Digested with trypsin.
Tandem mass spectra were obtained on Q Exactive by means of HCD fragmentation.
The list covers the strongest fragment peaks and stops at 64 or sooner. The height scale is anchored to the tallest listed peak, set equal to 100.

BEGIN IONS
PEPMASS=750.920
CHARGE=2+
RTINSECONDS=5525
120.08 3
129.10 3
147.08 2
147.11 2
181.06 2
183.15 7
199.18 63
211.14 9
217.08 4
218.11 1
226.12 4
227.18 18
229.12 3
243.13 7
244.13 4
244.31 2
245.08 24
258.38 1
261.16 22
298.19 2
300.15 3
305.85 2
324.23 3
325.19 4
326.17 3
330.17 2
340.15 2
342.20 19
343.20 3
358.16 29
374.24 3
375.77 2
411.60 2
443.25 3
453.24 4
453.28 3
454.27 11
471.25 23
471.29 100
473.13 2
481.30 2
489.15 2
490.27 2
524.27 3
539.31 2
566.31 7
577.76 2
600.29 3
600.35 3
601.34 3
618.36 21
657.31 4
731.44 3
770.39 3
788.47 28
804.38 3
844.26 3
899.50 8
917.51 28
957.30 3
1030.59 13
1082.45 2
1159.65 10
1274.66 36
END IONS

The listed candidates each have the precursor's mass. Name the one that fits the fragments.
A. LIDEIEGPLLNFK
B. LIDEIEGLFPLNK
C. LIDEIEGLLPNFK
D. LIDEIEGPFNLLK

Candidate B, LIDEIEGLFPLNK. How many b and y ions does each candidate match? 11 for A, 15 for B, 12 for C and 11 for D.

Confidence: 99%
Marked peaks: 147.11 y1; 261.16 y2; 374.24 y3; 471.29 y4; 618.36 y5; 731.44 y6; 788.47 y7; 917.51 y8; 1030.59 y9; 1159.65 y10; 1274.66 y11; 227.18 b2; 342.20 b3; 471.25 b4; 770.39 b7; 129.10 y1-18; 244.13 y2-17; 453.28 y4-18; 454.27 y4-17; 601.34 y5-17; 899.50 y8-18; 453.24 b4-18; 566.31 b5-18; 199.18 a2; 443.25 a4; 183.15 PL-28 internal; 211.14 PL internal; 217.08 DE-28 internal; 229.12 ID internal; 243.13 EI internal; 245.08 DE internal; 300.15 IEG internal; 325.19 PLN internal; 340.15 IDE-18 internal; 358.16 IDE internal; 120.08 imm. F